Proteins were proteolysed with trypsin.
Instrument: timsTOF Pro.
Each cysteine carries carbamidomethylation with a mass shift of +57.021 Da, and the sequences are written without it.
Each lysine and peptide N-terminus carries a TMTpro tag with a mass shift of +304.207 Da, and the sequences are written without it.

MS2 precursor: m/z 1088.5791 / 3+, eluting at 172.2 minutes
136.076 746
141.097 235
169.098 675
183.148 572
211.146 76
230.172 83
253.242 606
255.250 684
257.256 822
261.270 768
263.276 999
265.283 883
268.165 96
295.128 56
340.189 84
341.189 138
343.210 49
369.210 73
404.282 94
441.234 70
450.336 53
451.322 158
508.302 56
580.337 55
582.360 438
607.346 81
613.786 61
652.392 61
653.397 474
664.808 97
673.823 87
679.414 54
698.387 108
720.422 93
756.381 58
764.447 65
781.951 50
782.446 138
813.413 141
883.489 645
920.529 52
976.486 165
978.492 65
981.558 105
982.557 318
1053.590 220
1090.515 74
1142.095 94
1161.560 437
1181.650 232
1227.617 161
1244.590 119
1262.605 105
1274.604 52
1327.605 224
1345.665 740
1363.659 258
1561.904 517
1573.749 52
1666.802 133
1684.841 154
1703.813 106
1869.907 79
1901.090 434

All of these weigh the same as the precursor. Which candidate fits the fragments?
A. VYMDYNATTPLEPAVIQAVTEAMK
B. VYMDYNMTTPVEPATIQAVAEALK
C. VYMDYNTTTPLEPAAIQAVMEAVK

Candidate A, VYMDYNATTPLEPAVIQAVTEAMK. The b and y ions that match come to 18 for A, 6 for B and 6 for C.

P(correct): 99%
Labelled peaks: {"136.076": "immonium Y", "169.098": "PA internal", "183.148": "PL-CO internal", "211.146": "PL internal", "268.165": "PAV internal", "340.189": "PLE internal", "404.282": "b1", "441.234": "TPLE internal", "451.322": "y1", "582.360": "y2", "607.346": "PLEPAV internal", "653.397": "y3", "698.387": "b3", "782.446": "y4", "813.413": "b4", "883.489": "y5", "976.486": "b5", "982.557": "y6", "1053.590": "y7", "1090.515": "b6", "1161.560": "b7", "1181.650": "y8", "1244.590": "b8-H2O", "1262.605": "b8", "1363.659": "b9", "1561.904": "y12", "1684.841": "b12-H2O", "1901.090": "y15"}